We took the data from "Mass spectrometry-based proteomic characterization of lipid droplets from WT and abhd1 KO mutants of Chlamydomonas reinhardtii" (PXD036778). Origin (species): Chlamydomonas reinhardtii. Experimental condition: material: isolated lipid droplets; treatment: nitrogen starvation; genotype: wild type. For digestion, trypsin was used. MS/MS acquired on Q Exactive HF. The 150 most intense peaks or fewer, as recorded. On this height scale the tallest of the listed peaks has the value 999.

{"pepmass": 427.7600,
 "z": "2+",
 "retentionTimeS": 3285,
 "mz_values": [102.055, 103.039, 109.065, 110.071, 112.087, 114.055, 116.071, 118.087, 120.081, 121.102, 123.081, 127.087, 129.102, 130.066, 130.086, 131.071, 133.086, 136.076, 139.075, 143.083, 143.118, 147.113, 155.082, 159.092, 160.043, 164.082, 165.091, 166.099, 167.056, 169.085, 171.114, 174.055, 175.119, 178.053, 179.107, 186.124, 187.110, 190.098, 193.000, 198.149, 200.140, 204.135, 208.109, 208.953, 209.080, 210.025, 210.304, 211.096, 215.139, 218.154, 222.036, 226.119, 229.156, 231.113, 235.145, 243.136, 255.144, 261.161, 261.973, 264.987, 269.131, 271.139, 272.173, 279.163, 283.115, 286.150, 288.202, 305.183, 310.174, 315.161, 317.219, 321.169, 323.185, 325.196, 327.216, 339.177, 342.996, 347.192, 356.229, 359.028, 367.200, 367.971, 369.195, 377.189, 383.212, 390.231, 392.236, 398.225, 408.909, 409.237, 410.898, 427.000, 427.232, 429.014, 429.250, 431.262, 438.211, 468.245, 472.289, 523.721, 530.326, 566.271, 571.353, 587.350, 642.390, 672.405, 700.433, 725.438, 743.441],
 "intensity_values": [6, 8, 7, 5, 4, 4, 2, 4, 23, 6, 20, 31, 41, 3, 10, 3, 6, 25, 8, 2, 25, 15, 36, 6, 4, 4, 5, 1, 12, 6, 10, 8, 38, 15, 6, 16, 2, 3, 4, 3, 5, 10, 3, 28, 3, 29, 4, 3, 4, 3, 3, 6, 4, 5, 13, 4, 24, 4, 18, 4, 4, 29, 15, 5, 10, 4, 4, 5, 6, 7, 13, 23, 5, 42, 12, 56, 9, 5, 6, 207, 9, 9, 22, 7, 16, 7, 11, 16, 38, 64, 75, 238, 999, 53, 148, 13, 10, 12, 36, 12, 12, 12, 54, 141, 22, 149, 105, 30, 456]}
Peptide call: GPLGVNLGK
Certainty: 0.99
Mods: none; Mass error: +3.9 ppm; Share of listed intensity explained: 12%; Bond coverage: 7 of 8; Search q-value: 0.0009; Protein: Dihydroorotate dehydrogenase (quinone), mitochondrial (CHLRE_03g199423v5, A0A2K3DZJ5); Location: 169-177; Species: Chlamydomonas reinhardtii; Measured neutral mass: 853.505 Da; Residues whose order the peaks leave open: G1-P2
Assignments:
- a2, 127.087
- y1-H2O, 129.102
- y1-NH3, 130.086
- y1, 147.113
- b2, 155.082
- y2-H2O, 186.124
- y2-NH3, 187.110
- y2, 204.135
- y3, 317.219
- y4, 431.262
- y5, 530.326
- y6, 587.350
- y7, 700.433